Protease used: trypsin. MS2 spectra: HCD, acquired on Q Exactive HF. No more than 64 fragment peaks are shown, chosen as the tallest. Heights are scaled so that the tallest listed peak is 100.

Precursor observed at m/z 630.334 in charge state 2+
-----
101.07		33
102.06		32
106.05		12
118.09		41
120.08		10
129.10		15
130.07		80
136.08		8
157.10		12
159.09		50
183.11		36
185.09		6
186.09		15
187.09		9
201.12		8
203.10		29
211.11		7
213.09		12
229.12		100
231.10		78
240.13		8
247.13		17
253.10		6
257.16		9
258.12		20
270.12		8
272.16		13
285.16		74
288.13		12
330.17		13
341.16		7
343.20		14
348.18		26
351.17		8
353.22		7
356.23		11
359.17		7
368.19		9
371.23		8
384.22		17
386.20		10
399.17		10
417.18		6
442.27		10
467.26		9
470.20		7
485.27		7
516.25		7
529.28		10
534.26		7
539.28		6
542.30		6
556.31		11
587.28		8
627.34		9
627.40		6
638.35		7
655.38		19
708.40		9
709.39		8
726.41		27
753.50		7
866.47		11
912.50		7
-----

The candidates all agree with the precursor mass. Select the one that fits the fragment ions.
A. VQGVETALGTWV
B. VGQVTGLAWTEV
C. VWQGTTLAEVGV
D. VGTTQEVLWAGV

Candidate B. The b and y ions that match come to 3 for A, 12 for B, 1 for C and 2 for D.

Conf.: 99%
Identified fragments: 101.07 immonium Q; 102.06 immonium E; 118.09 y1+; 129.10 a2+; 157.10 b2+; 159.09 immonium W; 183.11 internal VT-H2O; 186.09 internal GQ; 201.12 internal VT; 203.10 internal TE-CO; 213.09 internal TE-H2O; 229.12 y2-H2O+; 231.10 internal TE; 247.13 y2+; 257.16 a3+; 258.12 internal AW; 270.12 internal WT-H2O; 272.16 internal TGL; 285.16 b3+; 288.13 internal WT; 330.17 y3-H2O+; 341.16 internal AWT-H2O; 343.20 internal TGLA; 348.18 y3+; 356.23 a4+; 359.17 internal AWT; 371.23 internal VTGL; 384.22 b4+; 386.20 internal GQVT; 399.17 internal WTE-H2O; 417.18 internal WTE; 467.26 b5-H2O+; 485.27 b5+; 516.25 y4-H2O+; 534.26 y4+; 542.30 b6+; 587.28 y5-H2O+; 638.35 b7-NH3+; 655.38 b7+; 708.40 b8-H2O+; 709.39 b8-NH3+; 726.41 b8+; 912.50 b9+